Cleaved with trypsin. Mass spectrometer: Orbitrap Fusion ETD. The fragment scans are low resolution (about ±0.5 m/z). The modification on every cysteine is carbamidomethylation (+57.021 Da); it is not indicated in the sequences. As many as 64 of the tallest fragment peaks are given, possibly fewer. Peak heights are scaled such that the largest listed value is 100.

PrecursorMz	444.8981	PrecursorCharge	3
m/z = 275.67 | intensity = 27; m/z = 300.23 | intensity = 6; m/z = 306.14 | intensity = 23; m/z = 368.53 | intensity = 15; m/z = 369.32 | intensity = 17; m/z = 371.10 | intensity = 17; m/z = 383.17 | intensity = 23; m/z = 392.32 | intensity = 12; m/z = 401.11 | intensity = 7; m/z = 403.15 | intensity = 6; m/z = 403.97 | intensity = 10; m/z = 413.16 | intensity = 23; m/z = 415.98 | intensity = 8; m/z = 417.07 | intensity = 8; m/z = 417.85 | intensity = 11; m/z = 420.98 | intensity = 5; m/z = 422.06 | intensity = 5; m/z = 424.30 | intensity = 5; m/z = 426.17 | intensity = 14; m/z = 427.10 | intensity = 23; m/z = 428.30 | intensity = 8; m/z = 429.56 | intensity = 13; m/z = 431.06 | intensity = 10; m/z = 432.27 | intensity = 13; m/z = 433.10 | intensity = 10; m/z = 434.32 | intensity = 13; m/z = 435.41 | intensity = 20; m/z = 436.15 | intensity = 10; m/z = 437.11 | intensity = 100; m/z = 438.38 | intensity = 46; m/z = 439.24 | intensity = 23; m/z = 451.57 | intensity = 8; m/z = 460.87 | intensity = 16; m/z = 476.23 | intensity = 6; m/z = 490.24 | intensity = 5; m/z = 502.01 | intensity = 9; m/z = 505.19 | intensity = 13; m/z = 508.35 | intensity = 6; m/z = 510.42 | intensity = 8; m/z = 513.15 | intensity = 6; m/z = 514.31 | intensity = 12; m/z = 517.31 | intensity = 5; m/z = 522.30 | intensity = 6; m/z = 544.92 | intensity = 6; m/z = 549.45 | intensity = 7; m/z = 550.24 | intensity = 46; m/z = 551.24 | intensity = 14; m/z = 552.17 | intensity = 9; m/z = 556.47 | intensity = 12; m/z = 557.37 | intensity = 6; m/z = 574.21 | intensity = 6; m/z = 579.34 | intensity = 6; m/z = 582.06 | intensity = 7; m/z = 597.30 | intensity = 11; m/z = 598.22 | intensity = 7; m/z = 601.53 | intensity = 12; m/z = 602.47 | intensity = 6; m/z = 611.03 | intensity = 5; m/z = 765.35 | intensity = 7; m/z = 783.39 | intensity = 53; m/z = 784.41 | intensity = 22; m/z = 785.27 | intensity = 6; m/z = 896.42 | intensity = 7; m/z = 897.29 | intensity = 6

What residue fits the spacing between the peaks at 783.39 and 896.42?
The step is 113.03; leucine or isoleucine (L/I) has residue mass 113.08 and matches it.

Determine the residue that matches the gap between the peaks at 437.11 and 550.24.
The gap comes to 113.13. The residue that fits is leucine or isoleucine (L/I), residue mass 113.08.

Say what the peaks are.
[(306.14, "y2 +MR"), (437.11, "y3 +M"), (550.24, "y4 +I"), (275.67, "y4(2+)"), (368.53, "y5(2+) +W"), (460.87, "y7(2+) +PS"), (517.31, "y8(2+) +L"), (300.23, "b3 +LGE"), (413.16, "b4 +L"), (597.30, "b6 +PS"), (783.39, "b7 +W"), (392.32, "b7(2+)"), (896.42, "b8 +I"), (514.31, "b9(2+) +M"), (765.35, "b7-H2O"), (383.17, "b7-H2O(2+)"), (505.19, "b9-H2O(2+)"), (551.24, "y4 iso1"), (784.41, "b7 iso1")]

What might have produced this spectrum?
LGELPSWIMMR, probability 99%